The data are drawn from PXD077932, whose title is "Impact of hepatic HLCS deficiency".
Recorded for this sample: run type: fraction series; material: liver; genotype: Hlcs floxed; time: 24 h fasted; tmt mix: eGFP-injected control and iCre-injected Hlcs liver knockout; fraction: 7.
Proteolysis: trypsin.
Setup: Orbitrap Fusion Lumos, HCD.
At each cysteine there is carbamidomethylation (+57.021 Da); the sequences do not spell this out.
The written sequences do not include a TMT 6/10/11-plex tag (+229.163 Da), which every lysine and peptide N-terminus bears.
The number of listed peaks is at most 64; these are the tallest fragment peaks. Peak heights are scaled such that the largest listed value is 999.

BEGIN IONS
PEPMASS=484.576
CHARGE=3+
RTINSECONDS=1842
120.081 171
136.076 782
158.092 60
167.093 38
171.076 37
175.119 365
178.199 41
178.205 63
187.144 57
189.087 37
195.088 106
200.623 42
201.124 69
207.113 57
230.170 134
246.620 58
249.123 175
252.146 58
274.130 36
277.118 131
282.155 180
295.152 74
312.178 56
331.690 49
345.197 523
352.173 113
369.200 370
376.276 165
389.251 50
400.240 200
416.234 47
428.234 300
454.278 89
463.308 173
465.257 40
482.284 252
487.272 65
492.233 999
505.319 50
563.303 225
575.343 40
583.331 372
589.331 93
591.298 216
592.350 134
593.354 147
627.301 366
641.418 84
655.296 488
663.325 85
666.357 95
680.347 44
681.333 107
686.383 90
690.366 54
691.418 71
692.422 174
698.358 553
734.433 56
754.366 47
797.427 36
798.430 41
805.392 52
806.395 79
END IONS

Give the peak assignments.
y1 +R (175.119); y2 +H (312.178); y3 +G (369.200); y4 +I (482.284); y5 +T (583.331); y6 +N[Deamidated] (698.358); y7 +V (797.427); b1 +D (345.197); b2 +M[Oxidation] (492.233); b3 +Y (655.296); b4 +V (754.366); y1-NH3 (158.092); y2-NH3 (295.152); y3-NH3 (352.173); y4-NH3 (465.257); y6-H2O (680.347); y6-NH3 (681.333); b2-CH4SO (428.234); b3-CH4SO (591.298); b4-CH4SO (690.366); b5-CH4SO (805.392); a3 (627.301); internal-GH-CO (167.093); internal-GH (195.088); imm. Y (136.076); intact tag (230.170)

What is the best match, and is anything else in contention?
DM[Oxidation]YVN[Deamidated]TIGHR
Confidence: near certain, 99%

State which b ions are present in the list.
b1, b2, b3 and b4.

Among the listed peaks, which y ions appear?
y1, y2, y3, y4, y5, y6 and y7.

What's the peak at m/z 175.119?
That's y1 at m/z 175.119, in other words the last residue (R), charge 1+.